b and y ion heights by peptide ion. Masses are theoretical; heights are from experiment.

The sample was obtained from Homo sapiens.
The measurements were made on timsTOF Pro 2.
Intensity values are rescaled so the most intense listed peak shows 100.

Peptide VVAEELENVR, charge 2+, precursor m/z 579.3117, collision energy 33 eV
388.230 41 y3
517.273 47 y4
759.400 100 y6
888.442 23 y7
959.479 54 y8
1058.548 38 y9

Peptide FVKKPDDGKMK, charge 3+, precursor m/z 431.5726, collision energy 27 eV
459.739 64 y8^2
503.334 26 b4
508.282 100 b9^2
523.787 50 y9^2
573.321 11 y10^2
573.802 43 b10^2
578.297 38 y5
693.324 36 y6
790.376 50 y7
918.471 62 y8

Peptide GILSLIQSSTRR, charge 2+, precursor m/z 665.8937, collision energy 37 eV
284.197 52 b3
331.220 81 y2
371.229 69 b4
484.313 11 b5
606.332 70 y5
725.456 41 b7
734.390 85 y6
847.474 80 y7
1047.591 100 y9
1156.668 67 b11

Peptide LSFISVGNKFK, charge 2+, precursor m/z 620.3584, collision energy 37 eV
348.192 64 b3
536.319 19 y4
548.308 36 b5
593.341 100 y5
692.409 66 y6
779.441 51 y7
892.525 46 y8
1039.594 17 y9
1126.625 66 y10

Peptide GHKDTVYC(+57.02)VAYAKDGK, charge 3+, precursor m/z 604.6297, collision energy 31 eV
530.748 54 b9^2
566.266 57 b10^2
681.357 44 y6
804.877 100 b14^2
833.388 42 b15^2
851.462 15 y8
1060.488 38 b9
1131.525 31 b10

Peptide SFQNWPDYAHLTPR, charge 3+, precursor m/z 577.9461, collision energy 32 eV
272.172 32 y2
363.166 13 b3
373.219 55 y3
429.235 69 y7^2
477.209 39 b4
486.303 48 y4
535.275 64 y9^2
623.362 63 y5
628.315 100 y10^2
663.289 12 b5
680.309 20 b11^2
685.336 28 y11^2
694.399 16 y6
749.365 50 y12^2
857.463 19 y7
972.490 45 y8
1069.542 45 y9
1109.469 44 b9

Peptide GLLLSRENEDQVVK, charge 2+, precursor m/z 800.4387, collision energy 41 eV
246.181 100 y2
284.197 65 b3
345.250 33 y3
473.308 33 y4
640.414 61 b6
769.457 34 b7
1012.542 70 b9
1127.569 53 b10
1255.628 22 b11
1354.696 70 b12
1453.765 50 b13

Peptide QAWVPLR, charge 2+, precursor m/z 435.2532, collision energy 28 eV
288.203 100 y2
385.256 66 y3
386.182 45 b3
484.324 97 y4
670.404 51 y5
741.441 65 y6

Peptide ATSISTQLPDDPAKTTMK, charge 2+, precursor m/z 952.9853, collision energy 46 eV
379.201 100 y3
460.240 93 b5
689.346 58 b7
776.433 69 y7
802.430 64 b8
891.460 62 y8
1014.510 77 b10
1103.540 71 y10
1129.537 56 b11
1216.624 65 y11
1344.683 95 y12
1532.762 45 y14

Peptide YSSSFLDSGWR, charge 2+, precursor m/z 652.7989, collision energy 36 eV
361.198 92 y2
505.252 56 y4
620.279 58 y5
685.319 74 b6
733.363 57 y6
880.431 100 y7

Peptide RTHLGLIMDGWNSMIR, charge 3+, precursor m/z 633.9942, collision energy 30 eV
395.215 58 b3
396.248 100 b7^2
419.243 74 y3
461.768 77 b8^2
506.276 90 y4
519.282 47 b9^2
547.792 58 b10^2
555.247 70 y9^2
565.320 74 b5
611.789 59 y10^2
620.318 62 y5
678.405 51 b6
697.854 66 b12^2
791.489 77 b7
806.398 62 y6
863.419 56 y7
863.432 52 b15^2
978.446 49 y8
1037.556 27 b9
1094.578 63 b10
1109.487 41 y9
1392.676 32 y12

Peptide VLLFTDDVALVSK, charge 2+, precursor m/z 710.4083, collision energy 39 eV
213.160 47 b2
234.145 67 y2
326.244 37 b3
333.213 28 y3
446.297 5 y4
473.312 34 b4
517.334 48 y5
616.403 26 y6
689.387 27 b6
731.430 51 y7
804.414 37 b7
846.457 19 y8
903.482 15 b8
947.504 28 y9
974.519 22 b9
1087.603 5 b10
1094.573 74 y10
1207.657 100 y11
1273.704 18 b12

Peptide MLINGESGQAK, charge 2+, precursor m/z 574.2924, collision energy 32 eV
245.132 74 b2
358.216 38 b3
472.259 41 b4
490.262 73 y5
658.323 35 b6
676.326 31 y7
790.369 41 y8
802.376 54 b8
903.453 100 y9